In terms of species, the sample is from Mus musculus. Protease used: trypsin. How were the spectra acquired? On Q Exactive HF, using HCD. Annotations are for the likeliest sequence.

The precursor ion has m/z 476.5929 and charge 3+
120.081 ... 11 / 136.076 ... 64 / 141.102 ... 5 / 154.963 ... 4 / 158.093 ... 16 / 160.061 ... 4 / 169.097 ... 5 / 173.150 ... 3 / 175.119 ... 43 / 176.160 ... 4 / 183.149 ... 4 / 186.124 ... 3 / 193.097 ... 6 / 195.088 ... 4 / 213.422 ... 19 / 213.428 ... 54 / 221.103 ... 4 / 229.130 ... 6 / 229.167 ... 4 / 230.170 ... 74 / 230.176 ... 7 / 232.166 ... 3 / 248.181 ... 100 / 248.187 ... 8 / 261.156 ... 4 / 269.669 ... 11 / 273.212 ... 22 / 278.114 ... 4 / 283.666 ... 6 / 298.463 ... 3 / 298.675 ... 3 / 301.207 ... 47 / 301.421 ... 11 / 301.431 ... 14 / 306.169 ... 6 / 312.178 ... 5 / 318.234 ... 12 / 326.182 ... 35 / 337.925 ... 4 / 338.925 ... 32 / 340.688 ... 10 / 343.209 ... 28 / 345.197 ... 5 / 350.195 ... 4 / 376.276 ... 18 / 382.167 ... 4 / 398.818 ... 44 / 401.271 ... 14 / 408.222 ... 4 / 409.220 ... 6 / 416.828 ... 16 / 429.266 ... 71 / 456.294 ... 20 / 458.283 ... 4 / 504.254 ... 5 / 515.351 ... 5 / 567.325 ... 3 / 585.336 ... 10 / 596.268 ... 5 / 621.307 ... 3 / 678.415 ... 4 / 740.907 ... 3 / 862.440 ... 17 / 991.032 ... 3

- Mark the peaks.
  - y(1), 175.12
- y(3), 343.21
- y(4), 456.29
- y(5), 585.34
- y(8), 862.44
- b(1), 301.21
- b(2), 429.27
- b(3)++, 283.67
- b(4)++, 312.18
- b(5)++, 340.69
- y(1)-NH3, 158.09
- y(2)-NH3, 229.13
- y(3)-NH3, 326.18
- y(5)-H2O, 567.33
- a(1), 273.21
- a(2), 401.27
- internal PA-CO, 141.10
- internal PA, 169.10
- internal HG, 195.09
- internal GGY, 278.11
- imm. Y, 136.08
- cleaved tag, 230.17

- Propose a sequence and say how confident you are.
  * [TMT6plex]-AQHGGYEIPAR (prob. 0.99)

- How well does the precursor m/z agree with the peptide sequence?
  Error +3.4 ppm vs. calculated m/z 476.5913.

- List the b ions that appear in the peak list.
  b1, b2, b3, b4 and b5.

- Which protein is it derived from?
  Kinesin light chain 2 (Klc2, O88448), residues 186 to 196.